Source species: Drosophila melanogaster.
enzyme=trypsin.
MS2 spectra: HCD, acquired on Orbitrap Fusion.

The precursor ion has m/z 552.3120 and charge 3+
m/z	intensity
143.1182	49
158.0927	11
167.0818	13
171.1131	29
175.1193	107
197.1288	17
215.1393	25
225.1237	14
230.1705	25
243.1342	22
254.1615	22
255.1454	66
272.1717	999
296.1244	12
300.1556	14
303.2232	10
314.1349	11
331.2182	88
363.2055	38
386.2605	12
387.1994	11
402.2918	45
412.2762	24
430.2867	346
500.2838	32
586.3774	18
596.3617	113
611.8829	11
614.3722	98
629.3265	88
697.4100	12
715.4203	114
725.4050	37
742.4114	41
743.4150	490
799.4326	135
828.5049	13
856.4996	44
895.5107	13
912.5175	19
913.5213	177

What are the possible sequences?
[+229.1629]-TVPSELGLELDPR
Conf.: 0.99

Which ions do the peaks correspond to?
143.12 = int(LG-CO) | 158.09 = y1-NH3 | 171.11 = int(LG) | 175.12 = y1 | 197.13 = int(VP) | 215.14 = int(EL-CO) | 225.12 = int(EL-H2O) | 230.17 = cleaved tag | 243.13 = int(EL) | 254.16 = y2-H2O | 255.15 = y2-NH3 | 272.17 = y2 | 296.12 = int(PSE-H2O) | 300.16 = int(ELG) | 303.22 = a1 | 314.13 = int(PSE) | 331.22 = b1 | 387.20 = y3 | 402.29 = a2 | 412.28 = b2-H2O | 430.29 = b2 | 500.28 = y4 | 586.38 = a4 | 596.36 = b4-H2O | 614.37 = b4 | 629.33 = y5 | 715.42 = a5 | 725.41 = b5-H2O | 742.41 = y6 | 743.42 = b5 | 799.43 = y7 | 828.50 = a6 | 856.50 = b6 | 895.51 = b7-H2O | 912.52 = y8 | 913.52 = b7

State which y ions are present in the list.
y1, y2, y3, y4, y5, y6, y7 and y8.

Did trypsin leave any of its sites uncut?
No missed cleavages.

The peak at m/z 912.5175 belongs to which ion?
Identity of m/z 912.5175: y8 - the last 8 residues (LGLELDPR), charge 1+.